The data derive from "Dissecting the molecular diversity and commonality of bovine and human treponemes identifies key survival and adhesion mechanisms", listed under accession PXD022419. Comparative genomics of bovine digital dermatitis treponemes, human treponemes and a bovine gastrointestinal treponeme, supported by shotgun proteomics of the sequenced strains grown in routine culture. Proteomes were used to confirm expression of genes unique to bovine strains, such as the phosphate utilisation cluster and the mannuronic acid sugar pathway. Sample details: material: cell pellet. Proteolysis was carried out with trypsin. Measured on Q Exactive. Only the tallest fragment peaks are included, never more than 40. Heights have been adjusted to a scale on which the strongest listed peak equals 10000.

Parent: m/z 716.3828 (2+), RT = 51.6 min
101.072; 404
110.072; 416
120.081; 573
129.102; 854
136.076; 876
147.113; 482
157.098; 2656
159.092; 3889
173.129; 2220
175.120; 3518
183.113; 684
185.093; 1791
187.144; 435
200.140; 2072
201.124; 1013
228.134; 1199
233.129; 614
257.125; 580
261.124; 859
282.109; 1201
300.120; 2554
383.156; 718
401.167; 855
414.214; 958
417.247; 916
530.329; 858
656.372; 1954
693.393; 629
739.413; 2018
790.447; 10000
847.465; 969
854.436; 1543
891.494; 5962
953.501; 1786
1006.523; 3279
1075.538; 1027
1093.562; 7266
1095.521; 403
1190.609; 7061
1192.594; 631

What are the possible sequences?
AGIPSDTPYILER [0.99]

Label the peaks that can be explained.
101.072 [a2]; 136.076 [Y immonium]; 157.098 [internal-PS-CO]; 175.120 [y1]; 185.093 [internal-PS]; 233.129 [internal-PY-CO]; 261.124 [internal-PY]; 282.109 [internal-PSD-H2O]; 300.120 [internal-PSD]; 401.167 [internal-PSDT]; 417.247 [y3]; 530.329 [y4]; 693.393 [y5]; 790.447 [y6]; 891.494 [y7]; 1006.523 [y8]; 1075.538 [y9-H2O]; 1093.562 [y9]; 1190.609 [y10]

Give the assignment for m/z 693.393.
mz=693.393; ion=y5; description=the last 5 residues (YILER), charge 1+

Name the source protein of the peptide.
AmmeMemoRadiSam system protein A (amrA, A0AAE6M994, Treponema phagedenis), residues 440 to 452 (not unique: other genes encoding it, 1).

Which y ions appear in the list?
y1, y3, y4, y5, y6, y7, y8, y9 and y10.

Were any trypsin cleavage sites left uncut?
The peptide contains none.